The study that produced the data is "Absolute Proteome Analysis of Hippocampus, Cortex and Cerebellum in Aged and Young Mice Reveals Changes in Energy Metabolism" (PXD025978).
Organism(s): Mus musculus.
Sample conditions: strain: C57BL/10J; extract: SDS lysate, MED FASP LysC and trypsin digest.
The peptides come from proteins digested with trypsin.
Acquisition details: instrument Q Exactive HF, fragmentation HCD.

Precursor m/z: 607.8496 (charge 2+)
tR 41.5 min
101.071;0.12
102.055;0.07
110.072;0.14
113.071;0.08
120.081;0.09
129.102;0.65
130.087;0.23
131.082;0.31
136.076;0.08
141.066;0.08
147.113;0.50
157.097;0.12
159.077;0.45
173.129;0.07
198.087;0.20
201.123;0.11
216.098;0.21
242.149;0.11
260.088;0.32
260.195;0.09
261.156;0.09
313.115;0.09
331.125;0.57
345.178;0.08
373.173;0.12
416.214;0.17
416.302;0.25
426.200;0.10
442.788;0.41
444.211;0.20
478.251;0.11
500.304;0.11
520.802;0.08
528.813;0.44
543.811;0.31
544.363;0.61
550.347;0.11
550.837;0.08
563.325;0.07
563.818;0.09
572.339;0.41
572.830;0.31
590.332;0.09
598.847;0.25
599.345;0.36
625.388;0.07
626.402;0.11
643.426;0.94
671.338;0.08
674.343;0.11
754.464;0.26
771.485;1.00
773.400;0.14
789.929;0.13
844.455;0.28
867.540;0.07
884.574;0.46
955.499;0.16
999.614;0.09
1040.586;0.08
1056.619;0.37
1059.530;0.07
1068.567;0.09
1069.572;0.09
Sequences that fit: {"ASGDLQVQRLK": "confident"}
Modifications: none
Calculated mass: 1213.6779 Da
Intensity explained: 76%
Backbone bonds with an ion: 9 of 10
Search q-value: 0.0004
Source protein: Immunoglobulin superfamily member 8 (Igsf8, Q8R366)
Location: 94-104
Protein's organism: Mus musculus
Observed mass: 1213.685 Da
Specificity: one end was not made by the enzyme
Order taken from the database: A1-S2
Peak identities:
m/z 101.071: imm(Q)
m/z 129.102: y1-H2O
m/z 130.087: y1-NH3
m/z 131.082: a2
m/z 141.066: b2-H2O
m/z 147.113: y1
m/z 159.077: b2
m/z 198.087: b3-H2O
m/z 216.098: b3
m/z 242.149: internal-LQ
m/z 260.088: internal-SGD
m/z 260.195: y2
m/z 313.115: b4-H2O
m/z 331.125: b4
m/z 373.173: internal-SGDL
m/z 416.214: a5
m/z 416.302: y3
m/z 426.200: b5-H2O
m/z 442.788: y7++
m/z 444.211: b5
m/z 478.251: b9++
m/z 500.304: y8++
m/z 528.813: y9++
m/z 544.363: y4
m/z 563.325: y10-H2O++
m/z 563.818: y10-NH3++
m/z 598.847: precursor-H2O++
m/z 599.345: precursor-H2O++ M+1
m/z 626.402: y5-NH3
m/z 643.426: y5
m/z 671.338: b7
m/z 754.464: y6-NH3
m/z 771.485: y6
m/z 867.540: y7-NH3
m/z 884.574: y7
m/z 955.499: b9
m/z 1056.619: y9